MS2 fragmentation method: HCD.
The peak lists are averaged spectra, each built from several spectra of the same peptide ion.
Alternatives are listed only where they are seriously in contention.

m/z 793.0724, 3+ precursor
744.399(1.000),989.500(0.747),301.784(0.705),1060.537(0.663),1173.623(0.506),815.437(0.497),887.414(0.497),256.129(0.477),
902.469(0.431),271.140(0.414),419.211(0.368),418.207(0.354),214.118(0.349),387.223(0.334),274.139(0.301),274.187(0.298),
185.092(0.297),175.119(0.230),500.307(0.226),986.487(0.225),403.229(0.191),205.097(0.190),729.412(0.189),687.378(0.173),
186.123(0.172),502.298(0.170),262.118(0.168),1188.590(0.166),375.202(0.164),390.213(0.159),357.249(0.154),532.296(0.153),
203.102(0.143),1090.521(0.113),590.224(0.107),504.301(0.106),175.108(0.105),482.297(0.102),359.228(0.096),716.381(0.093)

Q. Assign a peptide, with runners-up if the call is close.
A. TTALLTDM[+15.9949]NQVLASSAGNAVEVR
How sure: 99%

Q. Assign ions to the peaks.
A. y1 175.12, y2 274.19, y3 403.23, y4 502.30, y6 687.38, y7 744.40, y8 815.44, y9 902.47, y10 989.50, y11 1060.54, y12 1173.62, b2 203.10, b3 274.14, b4 387.22, b5 500.31, b7 716.38, b2-H2O 185.09, b3-H2O 256.13, b5-H2O 482.30, a2 175.11, a4 359.23